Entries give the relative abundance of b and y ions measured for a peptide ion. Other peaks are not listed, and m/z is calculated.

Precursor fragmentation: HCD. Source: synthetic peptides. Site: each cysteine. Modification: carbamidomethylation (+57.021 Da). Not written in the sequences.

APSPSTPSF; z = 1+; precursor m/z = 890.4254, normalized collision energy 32
166.086 14 = y1+, 169.097 147 = b2+, 253.118 128 = y2+, 256.129 211 = b3+, 350.171 999 = y3+
353.182 110 = b4+, 440.214 74 = b5+, 451.219 238 = y4+, 538.251 6 = y5+, 541.262 214 = b6+
635.304 390 = y6+, 638.314 6 = b7+, 722.336 47 = y7+, 725.346 21 = b8+, 819.388 49 = y8+

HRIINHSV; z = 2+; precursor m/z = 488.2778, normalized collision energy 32
118.086 60 = y1+, 205.118 221 = y2+, 294.167 148 = b2+, 317.693 111 = b5++, 342.177 91 = y3+
386.222 520 = b6++, 429.738 544 = b7++, 520.335 145 = b4+, 634.378 999 = b5+, 682.388 39 = y6+
771.437 157 = b6+

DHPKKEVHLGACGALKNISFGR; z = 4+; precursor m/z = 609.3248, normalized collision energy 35
175.119 119 = y1+, 232.140 35 = y2+, 253.093 999 = b2+, 290.166 4 = y5++, 350.146 12 = b3+
379.209 70 = y3+, 381.209 4 = b10+++, 411.235 53 = y7++, 458.231 5 = b12+++, 466.241 304 = y4+
467.777 12 = y8++, 486.257 36 = b8++, 531.806 12 = y10++, 534.284 39 = y15+++, 542.799 17 = b9++
567.307 14 = y16+++, 571.309 19 = b10++, 579.325 183 = y5+, 606.336 17 = b5+, 606.828 23 = b11++
611.822 44 = y11++, 619.325 12 = b17+++, 647.340 29 = y12++, 653.019 27 = y18+++, 675.851 122 = y13++
686.843 8 = b12++, 693.368 361 = y6+, 695.718 23 = y19+++, 715.354 38 = b13++, 728.069 97 = y20+++
732.393 88 = y14++, 735.378 18 = b6+, 750.872 69 = b14++, 800.922 52 = y15++, 807.414 32 = b15++
821.463 99 = y7+, 850.457 19 = y16++, 914.978 21 = y17++, 934.547 34 = y8+, 971.506 10 = b8+
979.025 31 = y18++, 1005.584 10 = y9+, 1062.605 22 = y10+, 1222.636 10 = y11+

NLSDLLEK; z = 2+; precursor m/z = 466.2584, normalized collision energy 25
147.113 37 = y1+, 228.134 228 = b2+, 251.665 1 = y4++, 276.155 68 = y2+, 315.166 13 = b3+
352.695 8 = y6++, 389.239 53 = y3+, 409.237 53 = y7++, 430.193 5 = b4+, 502.324 49 = y4+
543.277 4 = b5+, 617.350 85 = y5+, 656.361 3 = b6+, 704.383 999 = y6+, 785.404 3 = b7+
817.467 53 = y7+